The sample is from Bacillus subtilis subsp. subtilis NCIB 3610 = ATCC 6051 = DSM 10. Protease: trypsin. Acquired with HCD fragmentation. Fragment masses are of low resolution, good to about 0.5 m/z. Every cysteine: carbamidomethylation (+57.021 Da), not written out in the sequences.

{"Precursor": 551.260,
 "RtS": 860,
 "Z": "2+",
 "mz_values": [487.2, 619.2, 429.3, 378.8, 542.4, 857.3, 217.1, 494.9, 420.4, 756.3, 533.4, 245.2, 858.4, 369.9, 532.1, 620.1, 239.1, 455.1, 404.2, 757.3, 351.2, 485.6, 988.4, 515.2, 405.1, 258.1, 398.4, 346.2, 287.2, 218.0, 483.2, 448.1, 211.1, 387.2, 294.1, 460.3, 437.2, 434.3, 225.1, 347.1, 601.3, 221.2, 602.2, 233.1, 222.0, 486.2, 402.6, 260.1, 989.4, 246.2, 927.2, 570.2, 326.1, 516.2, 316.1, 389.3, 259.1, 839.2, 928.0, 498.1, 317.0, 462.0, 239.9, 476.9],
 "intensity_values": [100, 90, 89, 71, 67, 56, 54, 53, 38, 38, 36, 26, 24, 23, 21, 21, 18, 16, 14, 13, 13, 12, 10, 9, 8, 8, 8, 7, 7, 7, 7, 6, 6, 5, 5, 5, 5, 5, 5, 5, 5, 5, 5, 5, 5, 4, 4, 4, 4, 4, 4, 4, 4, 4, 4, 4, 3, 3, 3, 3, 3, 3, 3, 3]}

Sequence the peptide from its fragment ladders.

In neutral form, the 2+ precursor at m/z 551.260 has a mass of 1100.505 Da.

In the y series, reading runs from the C-terminus and begins at water plus a proton (19.018):
y? 347.1: +328.1 = an unread stretch
y? 404.2: +57.1 = G
y? 532.1: +127.9 = K/Q
y? 619.2: +87.1 = S
y? 756.3: +137.1 = H
y? 857.3: +101.0 = T
y? 988.4: +131.1 = M
From the last y ion to the whole peptide (MH+): 113.1 = L/I

From the N-terminus, the b series, with one proton (1.007) as its origin:
b2 245.2: +244.2 = tentatively D + E, or F + P, or L/I + M, or M(+15.99) + P, order unknown
b3 346.2: +101.0 = T
b4 483.2: +137.0 = H
b5 570.2: +87.0 = S

These singly charged ions give only part of the sequence: LMTHS(K/Q)G<328.1>. Each L may be isoleucine.

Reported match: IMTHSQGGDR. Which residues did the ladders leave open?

328.1: GDR, 328.150 by calculation
The whole peptide comes to 1100.503 Da, against 1100.505 measured.

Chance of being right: 99%
Labelled peaks:
347.1 y(3)
404.2 y(4)
532.1 y(5)
619.2 y(6)
756.3 y(7)
378.8 y(7)++
857.3 y(8)
429.3 y(8)++
988.4 y(9)
494.9 y(9)++
245.2 b(2)
346.2 b(3)
483.2 b(4)
570.2 b(5)
387.2 y(4)-NH3
515.2 y(5)-NH3
601.3 y(6)-H2O
839.2 y(8)-H2O
485.6 y(9)-H2O++
217.1 a(2)
455.1 a(4) or b(9)-H2O++
542.4 p-H2O++
516.2 y(5)-NH3 isotope
620.1 y(6) isotope
757.3 y(7) isotope
858.4 y(8) isotope
989.4 y(9) isotope